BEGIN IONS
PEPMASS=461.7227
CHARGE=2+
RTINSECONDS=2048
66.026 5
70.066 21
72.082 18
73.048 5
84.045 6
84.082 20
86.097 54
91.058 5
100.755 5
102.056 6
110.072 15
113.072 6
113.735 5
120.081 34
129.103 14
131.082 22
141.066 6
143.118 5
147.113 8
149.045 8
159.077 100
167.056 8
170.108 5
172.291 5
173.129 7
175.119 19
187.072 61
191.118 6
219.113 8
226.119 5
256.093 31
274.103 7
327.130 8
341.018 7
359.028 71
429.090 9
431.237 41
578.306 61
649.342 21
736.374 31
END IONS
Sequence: DASAFANAR
Certainty: very high, 99%
Modifications: none | Formula: C38H59N13O14 | Calculated mass: 921.4304 Da | Matched intensity: 55% | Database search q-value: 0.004 | Observed mass: 921.431 Da | Residues whose order the peaks leave open: D1-A2, A6-A8
Fragment ions: y1+ = 175.12; y4+ = 431.24; y5+ = 578.31; y6+ = 649.34; y7+ = 736.37; b2+ = 187.07; b3+ = 274.10; b3-H2O+ = 256.09; b4-H2O+ = 327.13; a2+ = 159.08; internal AF-CO = 191.12; internal AF = 219.11; imm F = 120.08

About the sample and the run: The proteins had been digested by trypsin. The mass spectrometer was Q Exactive.